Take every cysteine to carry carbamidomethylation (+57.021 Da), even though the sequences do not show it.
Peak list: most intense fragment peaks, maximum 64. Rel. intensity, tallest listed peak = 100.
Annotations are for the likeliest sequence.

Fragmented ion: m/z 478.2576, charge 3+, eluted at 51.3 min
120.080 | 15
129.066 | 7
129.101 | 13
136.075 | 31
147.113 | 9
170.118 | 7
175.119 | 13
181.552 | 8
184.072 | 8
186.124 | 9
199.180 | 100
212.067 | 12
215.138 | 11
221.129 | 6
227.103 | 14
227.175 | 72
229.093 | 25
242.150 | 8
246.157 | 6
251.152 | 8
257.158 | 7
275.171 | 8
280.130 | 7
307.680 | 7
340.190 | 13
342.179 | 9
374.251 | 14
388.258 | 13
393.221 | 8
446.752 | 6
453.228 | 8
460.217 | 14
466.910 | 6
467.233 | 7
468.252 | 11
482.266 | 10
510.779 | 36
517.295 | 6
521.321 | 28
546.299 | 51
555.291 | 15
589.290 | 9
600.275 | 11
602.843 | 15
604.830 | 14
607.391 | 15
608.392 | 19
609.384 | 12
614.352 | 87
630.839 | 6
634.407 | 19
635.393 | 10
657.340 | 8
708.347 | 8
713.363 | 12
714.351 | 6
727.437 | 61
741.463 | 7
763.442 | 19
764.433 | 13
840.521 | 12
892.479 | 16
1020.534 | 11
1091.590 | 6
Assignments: y1+ +K at 147.11 | y3+ +AR at 374.25 | y4+ +F at 521.32 | y5+ +L at 634.41 | y6+ +E at 763.44 | y7+ +E at 892.48 | y7++ at 446.75 | y8++ +A at 482.27 | y9+ +G at 1020.53 | y9++ at 510.78 | y10+ +A at 1091.59 | y10++ at 546.30 | y11++ +L at 602.84 | b2+ +NN at 229.09 | b3+ +L at 342.18 | y1-H2O+ at 129.10 | b2-NH3+ at 212.07 | int. LAG at 242.15 | imm F at 120.08
Candidates, best first:
1. NNLAGAEELFARK 0.99
Molecular formula: C62H101N19O20
Calculated mass: 1431.7470 Da
Precursor mass error: +2.7 ppm
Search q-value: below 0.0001
Protein match: Clathrin heavy chain 1 (CLTC, Q00610)
Precursor neutral mass: 1431.751 Da
Order taken from the database: A11-R12

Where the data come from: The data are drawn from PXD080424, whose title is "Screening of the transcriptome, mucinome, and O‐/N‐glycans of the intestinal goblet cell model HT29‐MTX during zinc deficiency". Sampled organism(s): Homo sapiens. Digested with trypsin. Instrument: Orbitrap Eclipse (fragmentation by HCD).